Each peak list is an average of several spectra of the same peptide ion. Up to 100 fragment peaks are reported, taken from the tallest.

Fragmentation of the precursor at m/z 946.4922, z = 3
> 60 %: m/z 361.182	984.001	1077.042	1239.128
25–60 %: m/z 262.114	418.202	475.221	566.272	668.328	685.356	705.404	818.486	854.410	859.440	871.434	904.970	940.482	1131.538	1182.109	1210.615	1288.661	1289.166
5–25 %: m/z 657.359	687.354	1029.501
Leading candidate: FNVGGPIWSAPIHDQDWVLSTLTGVK 0.90
Modifications: none
Backbone bonds with an ion: 10 of 25
Annotation:
- 262.11: b2
- 361.18: b3
- 418.20: b4
- 475.22: b5
- 657.36: a7
- 668.33: b7-NH3
- 685.36: b7
- 705.40: y7
- 818.49: y8
- 854.41: b8-NH3
- 859.44: y24^3
- 871.43: b8
- 904.97: y16^2
- 940.48: y17^2
- 984.00: y18^2
- 1029.50: b10
- 1077.04: y19^2
- 1182.11: y21^2
- 1210.62: y22^2
- 1239.13: y23^2
- 1288.66: y24^2
- 1289.17: y24^2 M+1

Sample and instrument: Sample origin: Zea mays. Fragmentation was done with CID.